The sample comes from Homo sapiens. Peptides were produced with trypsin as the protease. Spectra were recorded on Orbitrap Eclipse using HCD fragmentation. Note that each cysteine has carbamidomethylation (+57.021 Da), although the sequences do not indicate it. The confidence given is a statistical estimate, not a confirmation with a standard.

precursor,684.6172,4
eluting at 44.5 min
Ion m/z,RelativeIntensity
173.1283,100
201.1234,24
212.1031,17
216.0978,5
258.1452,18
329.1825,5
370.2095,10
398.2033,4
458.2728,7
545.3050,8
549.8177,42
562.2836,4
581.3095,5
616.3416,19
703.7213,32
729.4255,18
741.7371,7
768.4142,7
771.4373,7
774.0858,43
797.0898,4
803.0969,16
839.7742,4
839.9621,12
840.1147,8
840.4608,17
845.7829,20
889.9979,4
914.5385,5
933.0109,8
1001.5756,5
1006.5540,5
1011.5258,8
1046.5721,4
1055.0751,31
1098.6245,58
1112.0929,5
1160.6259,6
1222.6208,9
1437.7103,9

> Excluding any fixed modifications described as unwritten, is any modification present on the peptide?
None to report.

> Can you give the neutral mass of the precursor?
2734.440 Da, where the mass equals 4 times (m/z − 1.00728).

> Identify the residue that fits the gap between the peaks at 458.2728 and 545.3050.
The spacing comes out at 87.0322. That corresponds to serine (S), residue mass 87.0320.

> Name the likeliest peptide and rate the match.
SIGASPNPFSVHTATAVPSGKIASPVSR
How sure: 99%

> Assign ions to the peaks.
173.13 is a2, 201.12 is b2, 212.10 is PN internal, 216.10 is GAS internal, 258.15 is b3, 329.18 is b4, 370.21 is PSGK internal, 398.20 is b5-H2O, 458.27 is y4, 545.31 is y5, 549.82 is y11++, 616.34 is y6, 703.72 is y21+++, 729.43 is y7, 741.74 is y22+++, 771.44 is y16++, 774.09 is y23+++, 803.10 is y24+++, 839.96 is y17++, 840.46 is y17++ isotope, 845.78 is y26+++, 914.54 is y9, 933.01 is y19++, 1001.58 is y10, 1006.55 is y20++, 1046.57 is y21-NH3++, 1055.08 is y21++, 1098.62 is y11, 1112.09 is y22++, 1160.63 is y23++

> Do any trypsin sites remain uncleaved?
After K21; 1 in total.

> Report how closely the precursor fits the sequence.
Theoretical m/z = 684.6173, thus error = -0.2 ppm.

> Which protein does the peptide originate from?
DNA polymerase alpha catalytic subunit (POLA1, P09884), residues 186 to 213.